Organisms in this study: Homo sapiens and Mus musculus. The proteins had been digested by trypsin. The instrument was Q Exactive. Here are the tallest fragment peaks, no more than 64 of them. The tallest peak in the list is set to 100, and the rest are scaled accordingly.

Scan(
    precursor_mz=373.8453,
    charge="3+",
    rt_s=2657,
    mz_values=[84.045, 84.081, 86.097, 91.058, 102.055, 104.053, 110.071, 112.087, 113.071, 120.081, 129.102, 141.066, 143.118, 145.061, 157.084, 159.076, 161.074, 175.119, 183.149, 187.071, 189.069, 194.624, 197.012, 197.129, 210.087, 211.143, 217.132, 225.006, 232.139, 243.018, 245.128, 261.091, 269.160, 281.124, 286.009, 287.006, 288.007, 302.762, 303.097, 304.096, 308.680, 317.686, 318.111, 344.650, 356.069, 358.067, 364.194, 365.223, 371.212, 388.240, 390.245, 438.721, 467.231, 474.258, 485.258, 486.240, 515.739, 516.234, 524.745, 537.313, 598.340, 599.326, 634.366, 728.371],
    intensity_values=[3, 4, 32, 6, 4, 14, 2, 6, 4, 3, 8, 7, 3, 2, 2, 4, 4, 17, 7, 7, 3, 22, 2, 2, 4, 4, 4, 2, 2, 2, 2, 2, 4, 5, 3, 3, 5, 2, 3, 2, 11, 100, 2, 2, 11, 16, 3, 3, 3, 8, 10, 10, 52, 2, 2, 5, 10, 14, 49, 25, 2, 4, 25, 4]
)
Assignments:
175.119 y1
388.240 y3
194.624 y3++
308.680 y5++
438.721 y7++
467.231 y8++
524.745 y9++
187.071 b2
371.212 y3-NH3
485.258 y4-H2O
486.240 y4-NH3
598.340 y5-H2O
599.326 y5-NH3
728.371 y6-NH3
364.194 y6-H2O++
515.739 y9-H2O++
516.234 y9-NH3++
159.076 a2
161.074 internal-GM-CO
189.069 internal-GM
261.091 internal-ME
304.096 internal-N(deam)GM
318.111 internal-GME
84.045 E-H2O immonium
86.097 L/I immonium
102.055 E immonium
104.053 M immonium
112.087 R-NH3 immonium
Top candidate: AN(deam)GMELDGRR
Conf.: high
Molecular formula: C43H74N16O17S
Monoisotopic mass: 1118.5139 Da
Error: +0.2 ppm
Backbone bonds with an ion: 6 of 9
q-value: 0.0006
Precursor neutral mass: 1118.514 Da